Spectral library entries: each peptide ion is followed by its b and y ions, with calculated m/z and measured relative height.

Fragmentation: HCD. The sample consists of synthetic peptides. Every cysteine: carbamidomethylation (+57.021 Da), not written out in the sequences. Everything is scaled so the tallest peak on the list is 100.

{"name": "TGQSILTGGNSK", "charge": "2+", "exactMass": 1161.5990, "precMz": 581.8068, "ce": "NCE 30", "data": [[147.113,18,"y1"],[159.076,25,"b2"],[234.145,7,"y2"],[287.135,23,"b3"],[374.167,12,"b4"],[405.209,6,"y4"],[462.231,32,"y5"],[487.251,7,"b5"],[502.772,5,"y10^2+"],[563.278,57,"y6"],[600.335,5,"b6"],[676.362,100,"y7"],[789.446,28,"y8"],[876.479,59,"y9"]]}

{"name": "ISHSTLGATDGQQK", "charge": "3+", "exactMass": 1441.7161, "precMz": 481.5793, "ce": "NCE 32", "data": [[147.113,35,"y1"],[201.123,33,"b2"],[275.171,15,"y2"],[320.177,9,"b6^2+"],[338.182,14,"b3"],[338.667,19,"y6^2+"],[425.214,15,"b4"],[460.251,78,"y4"],[526.262,32,"b5"],[553.278,12,"y11^2+"],[575.278,100,"y5"],[639.346,9,"b6"],[676.326,69,"y6"],[696.367,29,"b7"],[767.405,21,"b8"],[804.385,22,"y8"]]}

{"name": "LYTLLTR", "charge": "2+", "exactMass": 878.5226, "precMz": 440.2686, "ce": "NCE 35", "data": [[175.119,52,"y1"],[276.167,6,"y2"],[277.155,12,"b2"],[389.251,14,"y3"],[502.335,19,"y4"],[603.382,100,"y5"],[766.446,27,"y6"]]}

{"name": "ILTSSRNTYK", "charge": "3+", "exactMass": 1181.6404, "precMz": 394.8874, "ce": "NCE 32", "data": [[147.113,49,"y1"],[227.175,12,"b2"],[310.176,15,"y2"],[384.704,5,"y6^2+"],[411.224,3,"y3"],[428.220,19,"y7^2+"],[478.743,100,"y8^2+"],[525.267,3,"y4"],[535.285,36,"y9^2+"],[768.400,16,"y6"],[855.432,38,"y7"],[956.480,19,"y8"]]}

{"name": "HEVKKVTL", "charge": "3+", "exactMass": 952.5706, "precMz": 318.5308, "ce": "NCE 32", "data": [[132.102,35,"y1"],[233.150,8,"y2"],[247.640,2,"b4^2+"],[267.109,100,"b2"],[311.687,24,"b5^2+"],[361.221,16,"b6^2+"],[366.177,36,"b3"],[411.745,4,"b7^2+"],[460.313,4,"y4"],[494.272,10,"b4"],[588.408,2,"y5"],[622.367,5,"b5"]]}

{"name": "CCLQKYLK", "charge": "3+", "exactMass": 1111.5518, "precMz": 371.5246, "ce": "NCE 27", "data": [[147.113,100,"y1"],[260.197,26,"y2"],[321.069,27,"b2"],[396.753,16,"y6^2+"],[423.260,23,"y3"],[434.153,15,"b3"],[476.768,20,"y7^2+"],[551.355,14,"y4"]]}

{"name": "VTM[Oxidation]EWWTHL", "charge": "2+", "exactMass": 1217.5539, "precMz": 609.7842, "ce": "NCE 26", "data": [[132.102,5,"y1"],[201.123,36,"b2"],[269.161,31,"y2"],[348.159,8,"b3"],[370.208,29,"y3"],[477.201,17,"b4"],[509.726,74,"y7^2+"],[544.237,7,"b8^2+"],[556.288,59,"y4"],[560.250,100,"y8^2+"],[663.281,9,"b5"],[742.367,54,"y5"],[849.360,3,"b6"],[871.410,75,"y6"],[950.408,4,"b7"],[1018.445,93,"y7"],[1119.493,34,"y8"]]}

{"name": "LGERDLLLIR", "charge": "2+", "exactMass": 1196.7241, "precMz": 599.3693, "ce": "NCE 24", "data": [[171.113,3,"b2"],[175.119,100,"y1"],[288.203,8,"y2"],[399.229,3,"b7^2+"],[401.287,9,"y3"],[449.795,55,"y7^2+"],[455.771,10,"b8^2+"],[456.257,9,"b4"],[512.313,8,"b9^2+"],[514.371,5,"y4"],[542.827,4,"y9^2+"],[571.283,66,"b5"],[627.455,67,"y5"],[684.367,4,"b6"],[742.482,12,"y6"],[797.452,13,"b7"],[910.536,34,"b8"],[1023.620,67,"b9"]]}

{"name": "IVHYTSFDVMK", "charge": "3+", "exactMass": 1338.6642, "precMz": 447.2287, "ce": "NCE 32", "data": [[147.113,100,"y1"],[213.160,8,"b2"],[278.153,50,"y2"],[350.219,28,"b3"],[377.222,16,"y3"],[492.249,40,"y4"],[513.282,8,"b4"],[564.263,9,"y9^2+"],[614.330,13,"b5"],[639.317,16,"y5"],[701.362,4,"b6"],[726.349,11,"y6"],[827.397,9,"y7"]]}

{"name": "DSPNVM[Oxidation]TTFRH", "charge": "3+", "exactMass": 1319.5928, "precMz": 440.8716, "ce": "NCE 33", "data": [[156.077,100,"y1"],[203.066,35,"b2"],[230.127,2,"y3^2+"],[280.651,4,"y4^2+"],[312.178,11,"y2"],[331.174,3,"y5^2+"],[404.692,11,"y6^2+"],[454.226,15,"y7^2+"],[459.246,35,"y3"],[511.248,19,"y8^2+"],[513.230,1,"b5"],[559.774,37,"y9^2+"],[560.294,41,"y4"],[661.342,32,"y5"],[808.377,17,"y6"],[907.445,7,"y7"],[1021.488,5,"y8"]]}